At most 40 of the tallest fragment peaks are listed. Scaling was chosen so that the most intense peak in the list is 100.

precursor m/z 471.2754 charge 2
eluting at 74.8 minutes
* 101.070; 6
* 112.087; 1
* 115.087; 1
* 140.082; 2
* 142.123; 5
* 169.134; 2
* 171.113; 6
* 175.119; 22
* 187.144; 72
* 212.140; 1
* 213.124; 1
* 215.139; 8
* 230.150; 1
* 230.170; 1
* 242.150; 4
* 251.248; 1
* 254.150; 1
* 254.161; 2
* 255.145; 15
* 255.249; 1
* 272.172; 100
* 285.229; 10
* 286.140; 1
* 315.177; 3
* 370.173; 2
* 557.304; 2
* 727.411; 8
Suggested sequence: TIGIAVDPR (98%)
PTMs: none
Precursor error: +2.2 ppm
Matched intensity: 87%
Cleavages seen: 4 of 8
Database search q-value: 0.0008
Organism: Cyprinodon variegatus
Stretches of unproven order: T1-I2, G3-I4, A5-D7
Fragment ions: 175.119 is y1 | 272.172 is y2 | 557.304 is y5 | 727.411 is y7 | 215.139 is b2 | 254.161 is y2-H2O | 255.145 is y2-NH3 | 370.173 is y3-NH3 | 254.150 is b3-H2O | 187.144 is a2 | 171.113 is internal IG | 242.150 is internal GIA | 286.140 is internal AVD | 112.087 is imm. R-NH3

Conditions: The sample was taken from Cyprinodon variegatus. The study asks how the synthetic estrogen ethinyl estradiol changes the liver proteome of adult male sheepshead minnow. Fish were exposed to 100 ng/L ethinyl estradiol or a DMSO solvent control for 7 days. Five pools per treatment, each of three fish, were labelled in one TMT10-plex set and split into 8 fractions. Experimental condition: run type: fraction series; material: liver; sex: male; TMT mix: 5 ethinyl estradiol 100 ng/L pools and 5 solvent control (DMSO) pools; time: 7 days exposure. Peptides were generated by digestion with trypsin. Instrument of acquisition: LTQ Orbitrap Elite.